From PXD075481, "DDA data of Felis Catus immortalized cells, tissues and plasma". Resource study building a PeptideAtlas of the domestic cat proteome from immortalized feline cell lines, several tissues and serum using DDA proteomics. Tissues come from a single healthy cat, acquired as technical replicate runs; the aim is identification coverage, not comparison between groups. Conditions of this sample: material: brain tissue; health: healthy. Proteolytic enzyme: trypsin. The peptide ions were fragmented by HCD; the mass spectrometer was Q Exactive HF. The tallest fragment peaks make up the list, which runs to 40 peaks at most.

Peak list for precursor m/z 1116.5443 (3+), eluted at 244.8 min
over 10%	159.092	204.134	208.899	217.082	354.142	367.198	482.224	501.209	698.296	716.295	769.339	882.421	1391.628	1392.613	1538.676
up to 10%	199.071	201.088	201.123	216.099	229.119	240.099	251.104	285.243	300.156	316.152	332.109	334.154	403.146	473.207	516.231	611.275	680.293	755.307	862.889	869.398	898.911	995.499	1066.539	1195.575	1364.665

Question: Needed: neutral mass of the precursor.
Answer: By the relation M = (m/z − 1.00728) × 3, M is 3346.611 Da.

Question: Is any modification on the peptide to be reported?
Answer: Yes, the peptide has cyclisation to pyroglutamate on the N-terminus.

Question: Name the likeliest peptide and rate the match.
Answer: [Gln->pyro-Glu]-QQNFNTGIKDFDFWLSEVEALLASEDYGK (confidence 99%)

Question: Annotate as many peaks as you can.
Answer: imm. W (159.092), SE-H2O internal (199.071), EA internal (201.088), LS internal (201.123), y2 (204.134), NT internal (216.099), SE internal (217.082), EV internal (229.119), b2 (240.099), VEA internal (300.156), SEV internal (316.152), SED internal (332.109), FW internal (334.154), b3 (354.142), y3 (367.198), ASED internal (403.146), y4 (482.224), b4 (501.209), y5 (611.275), y6-H2O (680.293), y6 (698.296), b6 (716.295), b7-H2O (755.307), y7 (769.339), b14++ (862.889), y8 (882.421), y9 (995.499), y10 (1066.539), y11 (1195.575), b12 (1391.628), b13 (1538.676)

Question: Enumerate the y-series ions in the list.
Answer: y2, y3, y4, y5, y6, y7, y8, y9, y10 and y11.

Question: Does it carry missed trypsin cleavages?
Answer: missed=1; after K9.

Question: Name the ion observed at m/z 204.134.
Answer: For m/z 204.134, the assignment is y2: the last 2 residues (GK), charge 1+.

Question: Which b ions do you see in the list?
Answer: b2, b3, b4, b6, b12, b13 and b14.